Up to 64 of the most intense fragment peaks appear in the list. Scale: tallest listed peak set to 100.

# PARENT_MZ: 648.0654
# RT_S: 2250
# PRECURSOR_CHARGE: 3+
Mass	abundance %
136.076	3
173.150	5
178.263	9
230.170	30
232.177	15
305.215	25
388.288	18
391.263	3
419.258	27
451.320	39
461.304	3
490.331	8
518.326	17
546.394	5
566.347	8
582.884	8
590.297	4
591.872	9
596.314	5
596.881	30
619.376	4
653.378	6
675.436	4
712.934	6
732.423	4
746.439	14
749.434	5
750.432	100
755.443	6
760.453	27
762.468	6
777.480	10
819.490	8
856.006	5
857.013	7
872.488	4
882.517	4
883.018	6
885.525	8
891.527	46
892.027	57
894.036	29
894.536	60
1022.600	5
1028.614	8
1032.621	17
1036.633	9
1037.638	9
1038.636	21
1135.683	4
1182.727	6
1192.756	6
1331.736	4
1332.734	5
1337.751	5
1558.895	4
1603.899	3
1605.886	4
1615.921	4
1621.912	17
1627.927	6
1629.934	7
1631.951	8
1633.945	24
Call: (+304.21)-NVEIK(+304.21)PSDK(+304.21) - 99%
Calculated mass: 1941.1717 Da
Precursor error: +1.4 ppm
Intensity explained: 40%
Cleavages seen: 7 of 8
Source protein: Titin (Ttn, A2ASS6)
Position in protein: 2837-2845
Taxon: Mus musculus
Observed mass: 1941.174 Da
Peak labels:
| m/z | ion |
|---|---|
| 305.215 | intact tag |
| 391.263 | a1 |
| 419.258 | b1 |
| 451.320 | y1 |
| 490.331 | a2 |
| 518.326 | b2 |
| 566.347 | y2 |
| 591.872 | y5(2+) |
| 596.881 | b5(2+) |
| 619.376 | a3 |
| 653.378 | y3 |
| 675.436 | int EIK(+304.21) |
| 712.934 | y7(2+) |
| 732.423 | y4-H2O |
| 746.439 | b8(2+) |
| 750.432 | y4 |
| 760.453 | b4 |
| 762.468 | y8(2+) |
| 1182.727 | y5 |
| 1192.756 | b5 |

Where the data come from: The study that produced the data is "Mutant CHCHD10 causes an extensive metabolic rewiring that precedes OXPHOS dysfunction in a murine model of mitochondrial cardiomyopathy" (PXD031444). Sampled organism(s): Mus musculus. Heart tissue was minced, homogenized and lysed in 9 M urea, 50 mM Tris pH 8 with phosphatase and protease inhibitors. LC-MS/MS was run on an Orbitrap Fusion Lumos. Proteins were subjected to digestion with trypsin. The measurements used Orbitrap Fusion Lumos as the mass spectrometer and HCD for fragmentation.